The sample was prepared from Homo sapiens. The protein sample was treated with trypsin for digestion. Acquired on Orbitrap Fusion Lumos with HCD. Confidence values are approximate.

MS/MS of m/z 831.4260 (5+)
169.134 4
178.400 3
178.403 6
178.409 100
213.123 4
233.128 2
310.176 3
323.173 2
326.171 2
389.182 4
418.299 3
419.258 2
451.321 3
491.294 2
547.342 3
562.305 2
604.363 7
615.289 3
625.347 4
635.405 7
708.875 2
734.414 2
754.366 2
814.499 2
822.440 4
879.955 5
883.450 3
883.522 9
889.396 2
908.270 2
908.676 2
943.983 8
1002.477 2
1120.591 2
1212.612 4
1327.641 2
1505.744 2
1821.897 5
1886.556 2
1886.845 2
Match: [TMTpro]-WHNLPAHQGAVQDQPYQLPVEIDPLIASNTGM[Oxidation]HR
Posterior probability: 90%
Chemical formula: C178[13C]7H283N51[15N]2O54S | Calculated mass: 4152.0924 Da | Error: +0.3 ppm | Intensity explained: 14% | Protein: Lipopolysaccharide-responsive and beige-like anchor protein (LRBA, P50851) | Organism: Homo sapiens | Measured neutral mass: 4152.094 Da
Peaks accounted for:
169.134 4 unknown
178.400 3 unknown
178.403 6 unknown
178.409 100 unknown
213.123 4 unknown
233.128 2 unknown
310.176 3 unknown
323.173 2 unknown
326.171 2 unknown
389.182 4 unknown
418.299 3 unknown
419.258 2 unknown
451.321 3 unknown
491.294 2 b1
547.342 3 unknown
562.305 2 unknown
604.363 7 unknown
615.289 3 unknown
625.347 4 unknown
635.405 7 unknown
708.875 2 b10++
734.414 2 unknown
754.366 2 unknown
814.499 2 unknown
822.440 4 b12++
879.955 5 b13++
883.450 3 y16++
883.522 9 unknown
889.396 2 y8
908.270 2 unknown
908.676 2 unknown
943.983 8 b14++
1002.477 2 y9
1120.591 2 unknown
1212.612 4 y11
1327.641 2 y12
1505.744 2 unknown
1821.897 5 unknown
1886.556 2 unknown
1886.845 2 unknown